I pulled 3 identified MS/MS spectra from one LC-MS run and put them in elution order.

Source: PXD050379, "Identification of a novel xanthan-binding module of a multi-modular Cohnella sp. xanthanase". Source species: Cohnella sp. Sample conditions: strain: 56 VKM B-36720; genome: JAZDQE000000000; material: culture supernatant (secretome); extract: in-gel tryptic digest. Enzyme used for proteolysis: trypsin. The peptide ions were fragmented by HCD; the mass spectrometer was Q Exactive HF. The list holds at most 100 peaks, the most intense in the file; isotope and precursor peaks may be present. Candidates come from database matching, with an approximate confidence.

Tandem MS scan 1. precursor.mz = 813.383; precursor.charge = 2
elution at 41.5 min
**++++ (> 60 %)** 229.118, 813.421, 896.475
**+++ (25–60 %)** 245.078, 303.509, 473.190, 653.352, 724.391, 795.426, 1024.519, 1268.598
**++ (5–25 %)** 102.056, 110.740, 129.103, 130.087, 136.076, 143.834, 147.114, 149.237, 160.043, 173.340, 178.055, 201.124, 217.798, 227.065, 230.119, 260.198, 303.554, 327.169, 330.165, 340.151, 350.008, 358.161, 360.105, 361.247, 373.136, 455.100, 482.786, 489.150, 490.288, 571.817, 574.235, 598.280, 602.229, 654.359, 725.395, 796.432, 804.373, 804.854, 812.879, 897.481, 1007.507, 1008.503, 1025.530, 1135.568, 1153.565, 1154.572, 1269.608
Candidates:
- LDEDEQTAAYETLK	very strong, 99%
Labelled peaks: y1 +K (147.114), y2 +L (260.198), y3 +T (361.247), y4 +E (490.288), y5 +Y (653.352), y6 +A (724.391), y7 +A (795.426), y8 +T (896.475), y9 +Q (1024.519), y10 +E (1153.565), y11 +D (1268.598), b2 +LD (229.118), b3 +E (358.161), b4 +D (473.190), b5 +E (602.229), y1-H2O (129.103), y1-NH3 (130.087), y9-NH3 (1007.507), y10-H2O (1135.568), b3-H2O (340.151), a2 (201.124), a3 (330.165), a5 (574.235), prec-H2O++ (804.373), prec-NH3++ (804.854), internal DE-H2O (227.065), internal DE (245.078), internal DED (360.105), internal DEQ (373.136), internal DEDE (489.150), E immonium (102.056), Y immonium (136.076), y5 isotope (654.359), y6 isotope (725.395), y7 isotope (796.432), y8 isotope (897.481), y9-NH3 isotope (1008.503), y9 isotope (1025.530), y10 isotope (1154.572), y11 isotope (1269.608)

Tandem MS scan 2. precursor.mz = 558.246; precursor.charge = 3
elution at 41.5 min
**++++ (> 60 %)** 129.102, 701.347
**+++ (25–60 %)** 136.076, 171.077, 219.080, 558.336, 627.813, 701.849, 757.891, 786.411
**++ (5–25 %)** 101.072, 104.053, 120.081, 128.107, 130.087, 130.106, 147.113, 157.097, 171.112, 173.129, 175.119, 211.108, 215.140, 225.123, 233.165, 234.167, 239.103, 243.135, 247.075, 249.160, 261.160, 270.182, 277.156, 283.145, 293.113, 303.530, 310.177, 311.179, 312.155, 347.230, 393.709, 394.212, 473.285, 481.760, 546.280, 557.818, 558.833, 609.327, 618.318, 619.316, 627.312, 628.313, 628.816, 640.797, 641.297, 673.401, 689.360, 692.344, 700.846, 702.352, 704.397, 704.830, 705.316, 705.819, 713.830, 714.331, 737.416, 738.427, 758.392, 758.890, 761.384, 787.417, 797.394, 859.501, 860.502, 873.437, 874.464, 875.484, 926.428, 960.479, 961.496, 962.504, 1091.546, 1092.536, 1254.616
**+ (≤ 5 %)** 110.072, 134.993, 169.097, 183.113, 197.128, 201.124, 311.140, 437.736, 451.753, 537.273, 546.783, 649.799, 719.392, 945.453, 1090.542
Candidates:
- DMQEDKEGMFDTVK	very strong, 99%
Labelled peaks: y1 +K (147.113), y3 +TV (347.230), y5 +FD (609.327), y7 +GM (797.394), y8 +E (926.428), y11++ +EDK (649.799), y12++ +Q (713.830), b2 +DM (247.075), y1-H2O (129.102), y1-NH3 (130.087), y11-H2O++ (640.797), y12-H2O++ (704.830), y12-NH3++ (705.316), a2 (219.080), Q immonium (101.072), M immonium (104.053), F immonium (120.081), y1-H2O isotope (130.106), y11-H2O++ isotope (641.297), y12-NH3++ isotope (705.819), y12++ isotope (714.331)

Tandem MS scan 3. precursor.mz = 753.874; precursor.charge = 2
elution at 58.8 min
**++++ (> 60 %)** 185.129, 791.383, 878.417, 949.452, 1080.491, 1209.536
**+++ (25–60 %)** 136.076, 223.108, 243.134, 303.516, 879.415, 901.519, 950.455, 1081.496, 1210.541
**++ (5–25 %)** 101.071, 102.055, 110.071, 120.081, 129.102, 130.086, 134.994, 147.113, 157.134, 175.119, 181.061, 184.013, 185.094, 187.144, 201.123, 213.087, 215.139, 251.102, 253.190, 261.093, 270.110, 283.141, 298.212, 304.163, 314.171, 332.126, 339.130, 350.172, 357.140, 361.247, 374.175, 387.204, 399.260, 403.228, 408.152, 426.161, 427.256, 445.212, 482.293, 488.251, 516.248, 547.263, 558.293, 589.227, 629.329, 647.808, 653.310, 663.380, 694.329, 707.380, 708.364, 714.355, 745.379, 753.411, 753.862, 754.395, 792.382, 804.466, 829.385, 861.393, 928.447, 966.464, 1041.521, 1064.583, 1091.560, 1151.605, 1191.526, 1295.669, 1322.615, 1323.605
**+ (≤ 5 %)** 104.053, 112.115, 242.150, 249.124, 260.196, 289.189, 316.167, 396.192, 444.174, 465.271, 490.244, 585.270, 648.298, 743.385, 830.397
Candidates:
- LAIEMASPFGWER	very strong, 99%
Labelled peaks: y1 +R (175.119), y2 +E (304.163), y3 +W (490.244), y4 +G (547.263), y5 +F (694.329), y6 +P (791.383), y6++ (396.192), y7 +S (878.417), y8 +A (949.452), y9 +M (1080.491), y10 +E (1209.536), y11 +I (1322.615), b2 +LA (185.129), b3 +I (298.212), b4 +E (427.256), b5 +M (558.293), b6 +A (629.329), y7-NH3 (861.393), y10-H2O (1191.526), a2 (157.134), a4 (399.260), internal SP (185.094), internal IE-CO (215.139), internal IE (243.134), internal EM (261.093), internal AIE (314.171), internal EMA (332.126), internal IEM (374.175), internal AIEM (445.212), E immonium (102.055), M immonium (104.053), F immonium (120.081), y6 isotope (792.382), y7 isotope (879.415), y8 isotope (950.455), y9 isotope (1081.496), y10 isotope (1210.541)